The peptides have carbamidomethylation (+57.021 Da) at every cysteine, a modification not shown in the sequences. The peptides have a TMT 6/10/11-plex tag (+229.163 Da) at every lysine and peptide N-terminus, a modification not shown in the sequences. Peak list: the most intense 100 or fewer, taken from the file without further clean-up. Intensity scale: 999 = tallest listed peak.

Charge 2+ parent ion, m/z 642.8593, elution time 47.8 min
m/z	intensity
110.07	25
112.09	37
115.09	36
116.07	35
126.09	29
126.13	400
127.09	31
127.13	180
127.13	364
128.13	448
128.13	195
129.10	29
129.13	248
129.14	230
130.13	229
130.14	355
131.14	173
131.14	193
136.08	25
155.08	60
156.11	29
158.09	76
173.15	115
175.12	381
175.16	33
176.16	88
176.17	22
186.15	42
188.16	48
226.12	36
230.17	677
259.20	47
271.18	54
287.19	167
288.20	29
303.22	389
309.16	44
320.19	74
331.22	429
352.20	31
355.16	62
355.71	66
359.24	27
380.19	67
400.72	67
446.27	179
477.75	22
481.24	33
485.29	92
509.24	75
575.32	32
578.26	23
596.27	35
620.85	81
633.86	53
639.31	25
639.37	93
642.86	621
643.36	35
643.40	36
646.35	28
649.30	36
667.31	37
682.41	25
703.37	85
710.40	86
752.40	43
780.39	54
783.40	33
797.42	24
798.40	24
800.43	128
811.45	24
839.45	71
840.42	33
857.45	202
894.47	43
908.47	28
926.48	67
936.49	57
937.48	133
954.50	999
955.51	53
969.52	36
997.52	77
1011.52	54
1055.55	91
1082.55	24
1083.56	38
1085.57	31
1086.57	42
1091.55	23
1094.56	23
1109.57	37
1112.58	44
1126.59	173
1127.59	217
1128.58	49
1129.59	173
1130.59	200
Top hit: TPGPGAQ[+0.9840]SALR (very high, 99%)
Formula: C52[13C]4H94N15[15N]O18
Calculated mass: 1283.7037 Da
Cleavages seen: 10 of 10
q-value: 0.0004
Protein's organism: Drosophila melanogaster
Residues the ladder does not order: none
Assignments: 175.12 -> y1, 288.20 -> y2, 359.24 -> y3, 446.27 -> y4, 575.32 -> y5, 646.35 -> y6, 703.37 -> y7, 800.43 -> y8, 400.72 -> y8++, 857.45 -> y9, 954.50 -> y10, 477.75 -> y10++, 331.22 -> b1, 485.29 -> b3, 639.37 -> b5, 710.40 -> b6, 839.45 -> b7, 926.48 -> b8, 997.52 -> b9, 158.09 -> y1-NH3, 271.18 -> y2-NH3, 783.40 -> y8-NH3, 840.42 -> y9-NH3, 936.49 -> y10-H2O, 937.48 -> y10-NH3, 908.47 -> b8-H2O, 303.22 -> a1, 682.41 -> a6, 811.45 -> a7, 969.52 -> a9, 633.86 -> precursor-H2O++, 642.86 -> precursor++, 127.09 -> int(PG-CO), 155.08 -> int(PG), 226.12 -> int(PGA), 309.16 -> int(PGPG), 355.16 -> int(PGAQ[+0.9840]), 380.19 -> int(PGPGA), 509.24 -> int(PGPGAQ[+0.9840]), 112.09 -> R-NH3 immonium, 230.17 -> intact tag, 126.13 -> tag reporter, 127.13 -> tag reporter, 127.13 -> tag reporter, 128.13 -> tag reporter, 128.13 -> tag reporter, 129.13 -> tag reporter, 129.14 -> tag reporter, 130.13 -> tag reporter, 130.14 -> tag reporter, 131.14 -> tag reporter, 131.14 -> tag reporter, 643.36 -> precursor++ M+1, 955.51 -> y10 M+1

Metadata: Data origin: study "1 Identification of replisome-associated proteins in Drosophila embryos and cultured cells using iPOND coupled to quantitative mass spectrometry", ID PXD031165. Sample from Drosophila melanogaster. Conditions of this sample: extract: iPOND streptavidin pull-down of EdU-labelled nascent chromatin; multiplexed conditions: EdU pulse and thymidine chase replicates. The protease here was trypsin. Ions fragmented via HCD.